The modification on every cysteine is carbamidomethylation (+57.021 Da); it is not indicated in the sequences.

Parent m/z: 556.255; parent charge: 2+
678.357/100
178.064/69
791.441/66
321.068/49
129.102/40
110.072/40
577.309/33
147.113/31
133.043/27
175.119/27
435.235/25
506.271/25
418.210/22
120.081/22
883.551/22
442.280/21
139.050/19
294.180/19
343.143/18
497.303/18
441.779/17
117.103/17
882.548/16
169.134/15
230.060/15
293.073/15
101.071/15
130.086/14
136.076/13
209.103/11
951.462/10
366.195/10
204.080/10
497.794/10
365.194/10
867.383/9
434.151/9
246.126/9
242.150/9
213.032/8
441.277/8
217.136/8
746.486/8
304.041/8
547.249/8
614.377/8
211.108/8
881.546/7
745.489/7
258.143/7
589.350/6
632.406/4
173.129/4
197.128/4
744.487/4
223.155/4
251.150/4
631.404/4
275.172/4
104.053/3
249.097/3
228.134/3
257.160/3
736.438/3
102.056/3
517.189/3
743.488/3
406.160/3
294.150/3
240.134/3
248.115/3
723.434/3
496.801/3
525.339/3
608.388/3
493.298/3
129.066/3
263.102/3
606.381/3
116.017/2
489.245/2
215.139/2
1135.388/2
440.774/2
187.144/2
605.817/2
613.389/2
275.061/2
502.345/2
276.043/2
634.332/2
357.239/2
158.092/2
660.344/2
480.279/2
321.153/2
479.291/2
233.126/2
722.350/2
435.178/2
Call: CCITAAPYR
Est. probability: 99%
PTMs: only the fixed ones
Elemental formula: C46H74N14O14S2
Theoretical neutral mass: 1110.4950 Da
Observed mass: 1110.495 Da
Residues whose order the peaks leave open: P7-Y8
What each peak is: 133.04 = a1 | 136.08 = immonium Y | 158.09 = y1-NH3 | 175.12 = y1 | 240.13 = internal AAP | 293.07 = a2 | 321.07 = b2 | 321.15 = y2-NH3 | 406.16 = a3 | 418.21 = y3-NH3 | 434.15 = b3 | 435.24 = y3 | 489.25 = y4-NH3 | 506.27 = y4 | 517.19 = b4-H2O | 547.25 = prec-H2O++ | 577.31 = y5 | 660.34 = y6-H2O | 678.36 = y6 | 791.44 = y7

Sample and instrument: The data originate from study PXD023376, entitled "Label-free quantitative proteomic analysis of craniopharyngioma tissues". Derived from Homo sapiens. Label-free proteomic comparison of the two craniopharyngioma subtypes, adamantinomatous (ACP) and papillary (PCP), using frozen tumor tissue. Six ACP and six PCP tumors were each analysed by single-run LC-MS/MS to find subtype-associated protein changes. Sample conditions: material: tumor tissue; clinical group: adamantinomatous craniopharyngioma. Peptides were generated by digestion with trypsin. Which instrument and fragmentation? Q Exactive Plus and HCD.